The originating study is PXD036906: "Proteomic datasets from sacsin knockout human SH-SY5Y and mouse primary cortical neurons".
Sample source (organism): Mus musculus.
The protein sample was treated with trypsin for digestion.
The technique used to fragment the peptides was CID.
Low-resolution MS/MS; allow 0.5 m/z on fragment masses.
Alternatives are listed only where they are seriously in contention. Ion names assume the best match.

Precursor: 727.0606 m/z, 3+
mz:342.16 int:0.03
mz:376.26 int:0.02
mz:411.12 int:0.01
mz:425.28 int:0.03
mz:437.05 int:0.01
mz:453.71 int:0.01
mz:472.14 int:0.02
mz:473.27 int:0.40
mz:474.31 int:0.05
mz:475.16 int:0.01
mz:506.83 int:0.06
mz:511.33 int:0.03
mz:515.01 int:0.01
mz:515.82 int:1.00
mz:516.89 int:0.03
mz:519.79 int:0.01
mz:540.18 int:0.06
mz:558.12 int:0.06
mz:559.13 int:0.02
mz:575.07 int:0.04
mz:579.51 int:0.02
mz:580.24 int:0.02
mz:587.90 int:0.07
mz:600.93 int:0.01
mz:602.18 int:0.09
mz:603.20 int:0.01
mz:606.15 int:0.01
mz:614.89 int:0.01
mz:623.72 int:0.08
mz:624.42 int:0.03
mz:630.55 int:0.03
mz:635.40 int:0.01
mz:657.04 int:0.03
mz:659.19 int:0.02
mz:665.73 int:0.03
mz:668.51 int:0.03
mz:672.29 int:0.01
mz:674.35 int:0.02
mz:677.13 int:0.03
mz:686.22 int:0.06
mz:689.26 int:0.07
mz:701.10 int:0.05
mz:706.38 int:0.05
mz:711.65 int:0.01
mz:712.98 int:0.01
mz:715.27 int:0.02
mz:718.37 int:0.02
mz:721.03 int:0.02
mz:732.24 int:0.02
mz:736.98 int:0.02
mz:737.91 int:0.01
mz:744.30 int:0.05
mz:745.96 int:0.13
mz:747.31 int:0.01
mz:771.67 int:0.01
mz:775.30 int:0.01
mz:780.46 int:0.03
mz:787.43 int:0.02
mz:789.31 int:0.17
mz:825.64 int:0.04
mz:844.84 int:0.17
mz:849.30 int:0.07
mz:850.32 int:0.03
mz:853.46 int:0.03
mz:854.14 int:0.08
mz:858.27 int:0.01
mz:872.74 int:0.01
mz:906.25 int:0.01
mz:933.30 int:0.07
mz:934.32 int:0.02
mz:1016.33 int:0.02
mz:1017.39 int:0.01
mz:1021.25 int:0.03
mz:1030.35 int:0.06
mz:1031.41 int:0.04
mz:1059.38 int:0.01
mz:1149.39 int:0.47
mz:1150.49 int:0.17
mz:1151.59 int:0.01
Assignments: 473.27 is y2, 474.31 is y2 13C, 515.82 is y7++, 602.18 is y3, 603.20 is y3 13C, 623.72 is b9++, 665.73 is y10++, 686.22 is b4, 689.26 is y4, 745.96 is b11++, 789.31 is b12++, 844.84 is b13-H2O++, 849.30 is b5, 850.32 is b5 13C, 933.30 is y6, 934.32 is y6 13C, 1030.35 is y7, 1031.41 is y7 13C, 1149.39 is b8, 1150.49 is b8 13C
Proposed sequence: [TMT6plex]-LTELYGDQPPFSEPK[TMT6plex] - 99%
Mods: a TMT 6/10/11-plex tag on the N-terminus and a TMT 6/10/11-plex tag on K15 | Molecular formula: C95[13C]8H157N19[15N]2O30 | Precursor error: -0.7 ppm | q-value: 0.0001